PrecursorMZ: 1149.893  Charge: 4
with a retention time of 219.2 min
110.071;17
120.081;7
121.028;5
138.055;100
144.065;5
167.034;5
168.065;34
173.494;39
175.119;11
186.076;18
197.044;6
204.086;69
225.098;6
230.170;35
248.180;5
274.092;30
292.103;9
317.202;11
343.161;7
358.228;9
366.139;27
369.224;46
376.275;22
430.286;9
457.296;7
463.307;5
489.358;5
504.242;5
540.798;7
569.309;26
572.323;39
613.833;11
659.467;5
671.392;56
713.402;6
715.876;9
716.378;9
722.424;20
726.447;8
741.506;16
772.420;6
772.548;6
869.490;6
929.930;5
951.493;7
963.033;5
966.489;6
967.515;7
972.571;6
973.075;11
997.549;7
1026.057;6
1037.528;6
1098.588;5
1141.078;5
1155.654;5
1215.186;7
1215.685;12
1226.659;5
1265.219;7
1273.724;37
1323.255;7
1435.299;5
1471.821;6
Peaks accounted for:
671.392,b4
572.323,b3
1273.724,y22++
230.170,cleaved tag
376.275,y1
722.424,y5
110.071,imm(H)
358.228,b1
997.549,b7
457.296,b2
1265.219,y22-NH3++
120.081,imm(F)
967.515,b17-H2O++
1323.255,y23++
869.490,b6
1026.057,b18++
966.489,y7
1037.528,y8
1226.659,b10
1435.299,y25++
463.307,y2
1098.588,b8
Putative peptide: [TMT6plex]-QVDVPTQTGAFGILASHVPTLQVLRPGLVVVHAEDGTTSK[TMT6plex]
Confidence: 0.90
Modified residues: a TMT 6/10/11-plex tag on the N-terminus and a TMT 6/10/11-plex tag on K40 | Cleavages seen: 16 of 39 | Residues whose order the peaks leave open: P5-T6, G9-A10, F11-A15, S16-H17, P19-H32, E34-D35, G36-T38

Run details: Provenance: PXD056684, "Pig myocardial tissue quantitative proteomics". The material is from Sus scrofa domesticus. The sample: strain: Large White; material: myocardial tissue. Protease: trypsin. The mass spectrometer used was Orbitrap Fusion, with HCD as the fragmentation method.